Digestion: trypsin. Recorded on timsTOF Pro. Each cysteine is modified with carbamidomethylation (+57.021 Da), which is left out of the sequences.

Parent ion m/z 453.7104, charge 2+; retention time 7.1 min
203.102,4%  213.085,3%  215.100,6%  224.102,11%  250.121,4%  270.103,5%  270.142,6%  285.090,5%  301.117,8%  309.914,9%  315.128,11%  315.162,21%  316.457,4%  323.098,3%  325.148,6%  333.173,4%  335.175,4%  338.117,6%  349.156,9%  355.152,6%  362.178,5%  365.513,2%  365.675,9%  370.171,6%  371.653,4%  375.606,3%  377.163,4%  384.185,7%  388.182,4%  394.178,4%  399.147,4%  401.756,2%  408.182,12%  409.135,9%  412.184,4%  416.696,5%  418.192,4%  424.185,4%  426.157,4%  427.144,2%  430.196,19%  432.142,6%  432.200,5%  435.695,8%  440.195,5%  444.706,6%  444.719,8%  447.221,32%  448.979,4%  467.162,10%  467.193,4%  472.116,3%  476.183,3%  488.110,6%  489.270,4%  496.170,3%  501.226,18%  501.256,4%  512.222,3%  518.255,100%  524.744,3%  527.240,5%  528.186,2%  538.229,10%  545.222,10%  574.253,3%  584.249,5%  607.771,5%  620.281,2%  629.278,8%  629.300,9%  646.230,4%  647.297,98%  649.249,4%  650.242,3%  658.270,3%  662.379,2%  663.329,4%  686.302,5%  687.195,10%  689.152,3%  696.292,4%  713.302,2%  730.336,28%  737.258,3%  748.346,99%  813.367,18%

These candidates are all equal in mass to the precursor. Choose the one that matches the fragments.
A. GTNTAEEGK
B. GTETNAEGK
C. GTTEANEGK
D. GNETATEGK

Option: C; peptide: GTTEANEGK.

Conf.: near certain, 99%
Matched peaks: y5 518.255 | y7 748.346 | y6 647.297 | y4 447.221 | y7-H2O 730.336 | y3-H2O 315.162 | y4-NH3 430.196 | y5-NH3 501.226 | int(EAN) 315.128 | y7-H2O++ 365.675 | y6-H2O 629.300 | parent-H2O++ 444.706 | int(TT) 203.102 | y3 333.173 | b6 574.253